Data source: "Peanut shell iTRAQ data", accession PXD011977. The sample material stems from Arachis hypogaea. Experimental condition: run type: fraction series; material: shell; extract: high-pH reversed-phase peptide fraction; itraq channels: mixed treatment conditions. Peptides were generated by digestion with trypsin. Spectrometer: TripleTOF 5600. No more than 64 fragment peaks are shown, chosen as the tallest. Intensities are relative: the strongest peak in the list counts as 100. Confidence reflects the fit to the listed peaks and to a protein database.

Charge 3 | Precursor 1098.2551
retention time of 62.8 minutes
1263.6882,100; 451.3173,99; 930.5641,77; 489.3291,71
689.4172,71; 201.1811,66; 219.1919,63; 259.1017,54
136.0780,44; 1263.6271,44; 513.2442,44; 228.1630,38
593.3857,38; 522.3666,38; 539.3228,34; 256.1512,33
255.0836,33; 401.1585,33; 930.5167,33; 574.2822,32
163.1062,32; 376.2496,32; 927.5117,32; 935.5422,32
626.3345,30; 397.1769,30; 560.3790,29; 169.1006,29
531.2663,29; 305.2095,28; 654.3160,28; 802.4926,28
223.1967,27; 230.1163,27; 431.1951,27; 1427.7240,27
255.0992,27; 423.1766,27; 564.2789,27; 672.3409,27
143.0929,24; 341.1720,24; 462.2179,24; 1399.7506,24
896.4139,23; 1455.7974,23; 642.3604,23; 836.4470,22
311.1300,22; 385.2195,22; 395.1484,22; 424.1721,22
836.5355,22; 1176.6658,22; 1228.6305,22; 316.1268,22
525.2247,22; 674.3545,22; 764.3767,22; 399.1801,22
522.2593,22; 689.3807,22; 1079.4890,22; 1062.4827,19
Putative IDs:
1. (itraq8)-AIAEIQFADYIFPAFDQIVNEAAK(itraq8) (99%)
Modified residues: an iTRAQ 8-plex tag on the N-terminus and an iTRAQ 8-plex tag on K24 | Matched intensity: 36% | Bonds covered: 13 of 23 | Species: Arachis hypogaea | Stretches of unproven order: F7-D9, Y10-D16, Q17-I18, N20-E21
Peaks accounted for: Imm-Y (136.0780), intact tag (305.2095), b1 (376.2496), int. PAFD (431.1951), y1 (451.3173), b2 (489.3291), y2 (522.3666), b3 (560.3790), y3 (593.3857), int. PAFDQI (672.3409), b4 (689.4172), b5 (802.4926), y5 (836.4470), b6 (930.5641), y6 (935.5422), y8 (1176.6658), b9 (1263.6882)